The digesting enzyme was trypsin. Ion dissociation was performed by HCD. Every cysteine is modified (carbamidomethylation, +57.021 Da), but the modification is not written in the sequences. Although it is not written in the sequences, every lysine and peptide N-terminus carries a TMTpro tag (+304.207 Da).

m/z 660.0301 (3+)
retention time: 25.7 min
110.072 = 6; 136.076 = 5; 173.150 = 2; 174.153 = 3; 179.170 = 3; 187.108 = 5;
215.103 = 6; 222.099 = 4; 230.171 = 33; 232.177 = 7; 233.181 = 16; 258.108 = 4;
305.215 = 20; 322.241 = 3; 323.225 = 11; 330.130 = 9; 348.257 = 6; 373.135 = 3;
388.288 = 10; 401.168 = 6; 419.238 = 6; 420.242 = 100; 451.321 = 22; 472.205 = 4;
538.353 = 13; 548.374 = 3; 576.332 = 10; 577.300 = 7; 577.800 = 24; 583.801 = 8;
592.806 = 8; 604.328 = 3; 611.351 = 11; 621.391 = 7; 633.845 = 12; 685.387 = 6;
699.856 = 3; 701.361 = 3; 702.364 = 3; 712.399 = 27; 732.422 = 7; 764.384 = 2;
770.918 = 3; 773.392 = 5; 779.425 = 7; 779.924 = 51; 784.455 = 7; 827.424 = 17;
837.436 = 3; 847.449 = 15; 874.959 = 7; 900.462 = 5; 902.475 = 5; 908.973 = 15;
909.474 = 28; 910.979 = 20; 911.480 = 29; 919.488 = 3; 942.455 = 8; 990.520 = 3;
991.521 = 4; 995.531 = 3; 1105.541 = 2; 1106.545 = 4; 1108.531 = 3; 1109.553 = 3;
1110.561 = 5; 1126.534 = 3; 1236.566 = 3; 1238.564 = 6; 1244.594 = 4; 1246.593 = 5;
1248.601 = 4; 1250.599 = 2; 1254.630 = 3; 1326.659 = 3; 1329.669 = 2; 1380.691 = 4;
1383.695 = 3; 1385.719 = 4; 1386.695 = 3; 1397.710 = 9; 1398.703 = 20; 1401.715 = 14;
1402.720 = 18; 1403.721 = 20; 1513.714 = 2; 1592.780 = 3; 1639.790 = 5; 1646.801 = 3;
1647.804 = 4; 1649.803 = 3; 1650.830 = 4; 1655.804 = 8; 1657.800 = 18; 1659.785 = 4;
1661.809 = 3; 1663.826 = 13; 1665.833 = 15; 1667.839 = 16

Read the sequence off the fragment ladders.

The precursor ion at m/z 660.0301 carries charge 3+, so its neutral mass is 1977.068 Da.

The y ladder begins at 19.018 (water plus a proton) and is read from the C-terminus:
y1 451.321: +432.303 = K(+304.21)
y2 611.351: +160.030 = C(+57.02)
y3 712.399: +101.048 = T
y4 827.424: +115.025 = D
y5 942.455: +115.031 = possibly D
Remainder from the last y ion to MH+: 1035.62 = a stretch that the mass alone does not identify

Stepping through the b ions from the N-terminus, beginning from a proton (1.007):
b1 420.242: +419.235 = D with the terminal +304.21
b3 604.328: +184.086 = a gap that fits P + S (order open)

Across the two ladders, b 604.328 to the complement of y 942.455: 432.30 = K(+304.21)

Putting the steps together: D(184.086 Da)K(115.031 Da)DTCK. This is not a full sequence.

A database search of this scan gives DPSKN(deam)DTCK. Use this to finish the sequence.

Gap 184.086 -> PS (184.085)
Gap 115.031 -> N(deam) (115.027)
Total: 1977.066 Da calculated, 1977.068 Da from the precursor.

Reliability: firm, 99%
Ion assignments:
420.242,b1
779.924,y8++
712.399,y3
451.321,y1
305.215,intact tag
827.424,y4
847.449,int PSKN(deam)D
633.845,b6++
611.351,y2
576.332,b5++
942.455,y5
732.422,int PSKN(deam)
604.328,b3
770.918,y8-H2O++
764.384,b8++